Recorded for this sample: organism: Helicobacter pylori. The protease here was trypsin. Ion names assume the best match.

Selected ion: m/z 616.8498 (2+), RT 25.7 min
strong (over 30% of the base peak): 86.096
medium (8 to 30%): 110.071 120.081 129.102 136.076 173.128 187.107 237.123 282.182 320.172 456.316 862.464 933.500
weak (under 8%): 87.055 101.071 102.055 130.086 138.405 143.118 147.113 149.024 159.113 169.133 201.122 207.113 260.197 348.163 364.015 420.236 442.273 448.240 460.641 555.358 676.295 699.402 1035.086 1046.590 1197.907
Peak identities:
Imm-L/I 86.096
Imm-N 87.055
Imm-E 102.055
y1-H2O 129.102
y1-NH3 130.086
Imm-Y 136.076
y1 147.113
a2 159.113
int. SI-CO 173.128
b2 187.107
int. SI 201.122
y2 260.197
b3-H2O 282.182
y4 456.316
y6 699.402
y7 862.464
y8 933.500
y9 1046.590
Sequence: VSIAYNEPVLK, probability 99%
Modified residues: none | Chemical formula: C57H93N13O17 | Calculated mass: 1231.6812 Da | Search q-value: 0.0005